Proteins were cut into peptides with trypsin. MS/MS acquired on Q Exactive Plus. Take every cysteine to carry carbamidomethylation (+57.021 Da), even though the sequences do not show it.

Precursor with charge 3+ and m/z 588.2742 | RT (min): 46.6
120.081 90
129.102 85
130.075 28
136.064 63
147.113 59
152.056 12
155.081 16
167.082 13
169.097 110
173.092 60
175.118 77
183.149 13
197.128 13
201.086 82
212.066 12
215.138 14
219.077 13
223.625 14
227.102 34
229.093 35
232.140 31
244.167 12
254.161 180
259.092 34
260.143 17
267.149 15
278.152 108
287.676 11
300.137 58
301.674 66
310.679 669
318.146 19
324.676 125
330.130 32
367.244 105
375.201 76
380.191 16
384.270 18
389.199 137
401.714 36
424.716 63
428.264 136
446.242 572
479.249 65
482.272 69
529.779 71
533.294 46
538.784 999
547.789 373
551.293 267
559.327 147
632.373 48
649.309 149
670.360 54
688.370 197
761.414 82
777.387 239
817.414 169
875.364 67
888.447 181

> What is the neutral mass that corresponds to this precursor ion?
It comes to 1761.801 Da, via (m/z − 1.00728) × 3.

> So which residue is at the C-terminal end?
Lysine, written K.

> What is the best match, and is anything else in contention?
RPLDS(ph)PEAEELPAMK
Confidence in the match: 99%
Other candidates: none

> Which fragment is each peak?
147.113 [y1], 278.152 [y2], 446.242 [y4], 223.625 [y4^2], 559.327 [y5], 688.370 [y6], 817.414 [y7], 888.447 [y8], 254.161 [b2], 367.244 [b3], 482.272 [b4], 875.364 [b7], 129.102 [y1-18], 260.143 [y2-18], 670.360 [y6-18], 551.293 [b5-98], 324.676 [b6-98^2], 777.387 [b7-98], 389.199 [b7-98^2], 424.716 [b8-98^2], 169.097 [int(PA)], 173.092 [int(EA-28)], 201.086 [int(EA)], 227.102 [int(PE)], 259.092 [int(EE)], 300.137 [int(PAM)], 330.130 [int(EAE)]